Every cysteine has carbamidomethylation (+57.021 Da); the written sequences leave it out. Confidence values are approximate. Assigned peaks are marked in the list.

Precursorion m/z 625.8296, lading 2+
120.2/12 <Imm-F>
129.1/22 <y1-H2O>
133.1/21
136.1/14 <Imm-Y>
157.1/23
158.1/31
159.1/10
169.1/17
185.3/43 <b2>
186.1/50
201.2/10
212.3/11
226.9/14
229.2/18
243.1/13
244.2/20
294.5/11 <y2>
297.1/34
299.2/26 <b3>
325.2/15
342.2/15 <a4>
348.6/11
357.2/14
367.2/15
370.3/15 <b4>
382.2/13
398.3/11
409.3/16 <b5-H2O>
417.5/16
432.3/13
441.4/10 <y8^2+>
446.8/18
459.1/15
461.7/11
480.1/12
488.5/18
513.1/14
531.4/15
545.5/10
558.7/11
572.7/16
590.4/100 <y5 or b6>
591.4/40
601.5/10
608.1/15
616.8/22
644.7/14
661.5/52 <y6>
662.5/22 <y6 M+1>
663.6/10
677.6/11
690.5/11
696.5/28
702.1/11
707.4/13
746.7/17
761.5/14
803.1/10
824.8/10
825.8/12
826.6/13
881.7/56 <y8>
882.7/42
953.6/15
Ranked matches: {"LANAGYAPAQFK": "99%"}
Mods: none; Elemental formula: C58H87N15O16; Calculated monoisotopic mass: 1249.6455 Da; Mass error: -0.7 ppm; Matched intensity: 33%; Cleavages seen: 5 of 11; Measured neutral mass: 1249.645 Da; Order not fixed by the main ion series: L1-A2, G5-Y6, A7-Q10, F11-K12

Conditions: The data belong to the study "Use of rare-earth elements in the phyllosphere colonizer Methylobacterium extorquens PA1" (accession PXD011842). The sample comes from Methylorubrum extorquens PA1. Sample conditions: strain: PA1; material: bacterial cells. Digest: trypsin. Fragmentation was carried out by HCD, with Orbitrap Fusion as the instrument. The fragment scans are low resolution (about ±0.5 m/z).